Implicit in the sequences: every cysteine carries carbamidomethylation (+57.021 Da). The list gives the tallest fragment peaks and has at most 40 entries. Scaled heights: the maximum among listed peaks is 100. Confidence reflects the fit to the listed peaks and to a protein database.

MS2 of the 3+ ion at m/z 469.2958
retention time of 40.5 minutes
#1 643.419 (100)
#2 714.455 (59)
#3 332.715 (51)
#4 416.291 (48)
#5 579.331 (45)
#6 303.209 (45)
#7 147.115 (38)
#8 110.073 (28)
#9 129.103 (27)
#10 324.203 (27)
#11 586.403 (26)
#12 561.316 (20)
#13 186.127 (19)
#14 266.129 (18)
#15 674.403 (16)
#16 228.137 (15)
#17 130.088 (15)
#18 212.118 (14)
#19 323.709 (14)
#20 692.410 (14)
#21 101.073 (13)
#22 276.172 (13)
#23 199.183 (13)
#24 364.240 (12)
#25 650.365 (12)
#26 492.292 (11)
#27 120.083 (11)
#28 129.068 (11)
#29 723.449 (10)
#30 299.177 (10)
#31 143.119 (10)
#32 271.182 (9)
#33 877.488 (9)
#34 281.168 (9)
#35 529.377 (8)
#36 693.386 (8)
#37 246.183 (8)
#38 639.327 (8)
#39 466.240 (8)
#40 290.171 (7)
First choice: LIHQSLAGGIIGVK
Probability correct: 0.99
Molecular formula: C64H112N18O17
Share of listed intensity explained: 73%
Cleavages seen: 11 of 13
Protein: Heterogeneous nuclear ribonucleoprotein K (HNRNPK, P61978)
Location: 150-163
Cleavage: one end was not made by the enzyme
Peak identities: 147.115 is y1, 246.183 is y2, 303.209 is y3, 416.291 is y4, 529.377 is y5, 586.403 is y6, 643.419 is y7, 714.455 is y8, 364.240 is b3, 492.292 is b4, 579.331 is b5, 290.171 is b5(2+), 692.410 is b6, 877.488 is b9, 129.103 is y1-H2O, 130.088 is y1-NH3, 561.316 is b5-H2O, 281.168 is b5-H2O(2+), 674.403 is b6-H2O, 199.183 is a2, 129.068 is internal AG, 228.137 is internal GGI, 266.129 is internal HQ, 101.073 is Q immonium, 110.073 is H immonium

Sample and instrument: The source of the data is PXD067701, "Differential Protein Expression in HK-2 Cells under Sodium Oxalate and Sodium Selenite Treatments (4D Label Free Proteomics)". Sample origin: Homo sapiens. Experimental condition: strain: HK-2; material: cells; treatment: sodium oxalate. Digestion protease: trypsin. Run on Q Exactive, fragmented with HCD.